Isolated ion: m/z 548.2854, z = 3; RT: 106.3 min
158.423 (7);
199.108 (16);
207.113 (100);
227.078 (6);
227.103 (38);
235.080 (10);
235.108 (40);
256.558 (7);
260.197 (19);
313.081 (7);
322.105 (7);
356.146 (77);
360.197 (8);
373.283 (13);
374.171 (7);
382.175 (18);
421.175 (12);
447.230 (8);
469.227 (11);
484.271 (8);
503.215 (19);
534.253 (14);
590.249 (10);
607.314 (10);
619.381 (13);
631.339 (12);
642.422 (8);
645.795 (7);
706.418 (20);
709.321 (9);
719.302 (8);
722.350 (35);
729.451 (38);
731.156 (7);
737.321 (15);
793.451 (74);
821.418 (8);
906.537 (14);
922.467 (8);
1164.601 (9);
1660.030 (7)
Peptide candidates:
#1 SFFPEEISSM(+15.99)VLIK (prob. 99%)
Mods: oxidation on M10 | Chemical formula: C76H119N15O23S | Monoisotopic mass: 1641.8324 Da | Precursor mass error: +1.2 ppm | Explained intensity: 80% | Bond coverage: 9 of 13 | Order not shown by the fragments: S1-F2, M10-V11, I13-K14
Fragment ions: internal PE-CO (199.108), a2 (207.113), internal PE (227.103), b2 (235.108), y2 (260.197), internal SSM(+15.99) (322.105), internal PEE (356.146), internal M(+15.99)VL (360.197), y3 (373.283), internal FPE (374.171), b3 (382.175), internal SSM(+15.99)V (421.175), internal SM(+15.99)VL (447.230), internal PEEI (469.227), internal FPEE (503.215), y5 (619.381), y11^2+ (631.339), y6-CH4SO (642.422), y6 (706.418), a6 (709.321), b6-H2O (719.302), y7-CH4SO (729.451), b6 (737.321), y7 (793.451), y8 (906.537), y10 (1164.601)

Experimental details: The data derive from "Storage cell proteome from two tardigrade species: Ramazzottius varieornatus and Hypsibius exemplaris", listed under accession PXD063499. The study's record names Ramazzottius varieornatus and Hypsibius exemplaris. Sample conditions: material: storage cells; treatment: starved 48 h. Peptides were generated by digestion with trypsin. How were the spectra acquired? On Orbitrap Exploris 480, using HCD.